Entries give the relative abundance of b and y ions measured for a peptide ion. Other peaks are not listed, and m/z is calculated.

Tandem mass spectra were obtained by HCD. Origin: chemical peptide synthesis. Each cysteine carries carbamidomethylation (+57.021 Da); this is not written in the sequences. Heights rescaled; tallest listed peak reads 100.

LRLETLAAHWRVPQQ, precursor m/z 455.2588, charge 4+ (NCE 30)
[147.076:59] [y1]
[256.663:16] [b4++]
[270.192:55] [b2]
[275.135:4] [y2]
[307.187:14] [b5++]
[363.729:2] [b6++]
[372.188:31] [y3]
[383.277:29] [b3]
[449.926:26] [b11+++]
[471.256:8] [y4]
[475.751:66] [y7++]
[482.949:16] [b12+++]
[503.296:8] [b9++]
[511.270:22] [y8++]
[512.319:97] [b4]
[515.300:22] [b13+++]
[546.789:81] [y9++]
[557.986:65] [b14+++]
[568.981:9] [y14+++]
[603.331:43] [y10++]
[613.367:100] [b5]
[627.357:18] [y5]
[653.854:27] [y11++]
[674.386:8] [b11++]
[718.376:3] [y12++]
[723.920:13] [b12++]
[726.451:11] [b6]
[797.488:9] [b7]
[813.437:46] [y6]
[836.476:6] [b14++]
[868.525:19] [b8]
[950.495:8] [y7]
[1021.533:3] [y8]
[1092.570:3] [y9]

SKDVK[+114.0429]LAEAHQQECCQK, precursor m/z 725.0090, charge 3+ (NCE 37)
[147.113:91] [y1]
[216.134:91] [b2]
[331.161:94] [b3]
[430.230:33] [b4]
[559.229:48] [y8++]
[595.233:100] [y4]
[672.367:33] [b5]
[724.275:87] [y5]
[751.330:58] [y12++]
[852.334:55] [y6]
[872.399:45] [y13++]
[980.392:70] [y7]
[1117.451:62] [y8]
[1188.488:52] [y9]
[1317.531:35] [y10]

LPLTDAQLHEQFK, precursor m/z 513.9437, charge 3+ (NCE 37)
[147.113:34] [y1]
[211.144:67] [b2]
[294.181:37] [y2]
[344.674:17] [y5++]
[401.216:11] [y6++]
[422.240:21] [y3]
[465.246:6] [y7++]
[500.764:41] [y8++]
[540.303:2] [b5]
[551.282:51] [y4]
[558.278:31] [y9++]
[608.801:78] [y10++]
[665.344:39] [y11++]
[688.341:100] [y5]
[713.870:1] [y12++]
[739.398:5] [b7]
[801.425:59] [y6]
[852.483:1] [b8]
[929.484:19] [y7]
[1000.521:30] [y8]
[1115.548:32] [y9]
[1216.596:35] [y10]
[1329.680:4] [y11]

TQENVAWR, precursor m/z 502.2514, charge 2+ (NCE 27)
[175.119:9] [y1]
[230.114:40] [b2]
[359.156:7] [b3]
[361.198:10] [y2]
[432.235:29] [y3]
[451.728:4] [y7++]
[473.199:3] [b4]
[531.304:10] [y4]
[572.267:3] [b5]
[643.305:1] [b6]
[645.347:28] [y5]
[774.389:100] [y6]
[902.448:3] [y7]

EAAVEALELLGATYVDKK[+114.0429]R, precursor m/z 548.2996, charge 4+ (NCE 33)
[175.119:5] [y1]
[201.087:4] [b2]
[272.124:4] [b3]
[273.180:1] [y3++]
[371.193:6] [b4]
[380.227:3] [y5++]
[422.238:2] [y10+++]
[461.759:9] [y6++]
[500.235:5] [b5]
[512.283:18] [y7++]
[545.352:8] [y3]
[547.801:14] [y8++]
[571.272:13] [b6]
[576.312:100] [y9++]
[632.854:46] [y10++]
[660.379:18] [y4]
[684.356:9] [b7]
[689.396:19] [y11++]
[753.917:10] [y12++]
[759.447:18] [y5]
[810.459:2] [y13++]
[813.399:11] [b8]
[845.978:1] [y14++]
[922.510:11] [y6]
[926.483:2] [b9]
[1023.558:6] [y7]
[1094.595:1] [y8]
[1151.617:5] [y9]

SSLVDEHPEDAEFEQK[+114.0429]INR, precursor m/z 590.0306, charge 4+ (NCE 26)
[175.071:26] [b2]
[175.119:13] [y1]
[288.155:8] [b3]
[289.162:13] [y2]
[386.725:5] [y5++]
[387.224:7] [b4]
[402.246:21] [y3]
[524.780:15] [y7++]
[576.276:9] [y13+++]
[619.290:6] [y14+++]
[644.384:27] [y4]
[652.625:8] [b16+++]
[657.633:61] [y15+++]
[690.656:100] [y16+++]
[728.334:99] [b18+++]
[757.361:21] [y18+++]
[772.442:25] [y5]
[795.381:27] [y12++]
[901.485:12] [y6]
[985.946:7] [y15++]

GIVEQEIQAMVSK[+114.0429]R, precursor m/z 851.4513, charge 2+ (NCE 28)
[171.113:14] [b2]
[175.119:12] [y1]
[270.181:27] [b3]
[399.224:16] [b4]
[417.257:12] [y2]
[504.289:63] [y3]
[527.282:9] [b5]
[603.357:36] [y4]
[652.343:11] [y10++]
[656.325:33] [b6]
[716.864:15] [y11++]
[734.398:50] [y5]
[766.398:19] [y12++]
[769.409:20] [b7]
[805.435:72] [y6]
[822.941:4] [y13++]
[897.468:9] [b8]
[933.493:100] [y7]
[968.505:16] [b9]
[1046.578:68] [y8]
[1099.545:7] [b10]
[1175.620:50] [y9]
[1198.614:7] [b11]
[1285.646:3] [b12]
[1303.679:30] [y10]
[1432.721:19] [y11]
[1531.790:3] [y12]

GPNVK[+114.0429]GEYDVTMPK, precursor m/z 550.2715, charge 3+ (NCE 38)
[147.113:15] [y1]
[155.081:12] [b2]
[244.166:100] [y2]
[269.124:12] [b3]
[368.193:10] [b4]
[375.206:15] [y3]
[476.254:22] [y4]
[575.322:16] [y5]
[610.331:5] [b5]
[641.311:2] [y10++]
[667.352:2] [b6]
[690.349:24] [y6]
[796.395:5] [b7]
[853.412:9] [y7]
[982.455:2] [y8]
[1039.476:9] [y9]
[1074.485:2] [b9]

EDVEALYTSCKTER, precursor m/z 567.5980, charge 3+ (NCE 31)
[175.119:11] [y1]
[245.077:31] [b2]
[304.162:3] [y2]
[344.145:7] [b3]
[347.171:4] [y5++]
[390.687:14] [y6++]
[405.209:11] [y3]
[441.211:42] [y7++]
[473.188:1] [b4]
[522.743:100] [y8++]
[533.304:8] [y4]
[579.285:66] [y9++]
[614.803:89] [y10++]
[679.324:61] [y11++]
[693.335:12] [y5]
[728.859:16] [y12++]
[780.367:32] [y6]
[786.372:5] [y13++]
[881.415:44] [y7]
[1044.478:28] [y8]
[1157.562:4] [y9]
[1228.599:2] [y10]

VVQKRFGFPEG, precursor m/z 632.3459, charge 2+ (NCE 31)
[199.144:21] [b2]
[205.082:2] [y2]
[302.135:100] [y3]
[327.203:8] [b3]
[449.203:7] [y4]
[481.782:7] [b8++]
[530.309:12] [b9++]
[533.277:39] [y9++]
[582.812:33] [y10++]
[594.830:32] [b10++]
[611.399:7] [b5]
[758.467:4] [b6]
[809.394:15] [y7]
[815.489:8] [b7]
[937.489:23] [y8]
[962.557:74] [b8]
[1065.548:37] [y9]
[1164.616:3] [y10]

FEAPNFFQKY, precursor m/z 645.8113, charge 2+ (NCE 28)
[182.081:4] [y1]
[277.118:100] [b2]
[310.176:18] [y2]
[348.155:29] [b3]
[438.235:6] [y3]
[472.237:36] [y7++]
[507.756:31] [y8++]
[559.251:2] [b5]
[585.303:10] [y4]
[706.320:8] [b6]
[732.372:7] [y5]
[846.414:10] [y6]
[853.388:3] [b7]
[943.467:88] [y7]
[981.446:5] [b8]
[1014.504:69] [y8]
[1143.547:10] [y9]

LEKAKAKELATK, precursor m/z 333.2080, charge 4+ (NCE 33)
[147.113:100] [y1]
[243.134:17] [b2]
[248.160:71] [y2]
[319.198:61] [y3]
[363.233:6] [y10+++]
[432.282:40] [y4]
[444.779:23] [y8++]
[480.298:37] [y9++]
[561.324:35] [y5]
[641.398:15] [b6]
[689.419:14] [y6]
[760.456:29] [y7]

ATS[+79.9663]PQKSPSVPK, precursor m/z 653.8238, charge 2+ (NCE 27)
[147.113:3] [y1]
[244.166:100] [y2]
[340.090:6] [b3]
[343.234:2] [y3]
[430.266:2] [y4]
[484.282:44] [y9++]
[527.319:9] [y5]
[565.202:3] [b5]
[567.781:7] [y10++]
[614.351:17] [y6]
[618.305:3] [y11++]
[693.297:6] [b6]
[742.446:7] [y7]
[780.329:6] [b7]
[967.557:17] [y9]
[1063.482:28] [b10]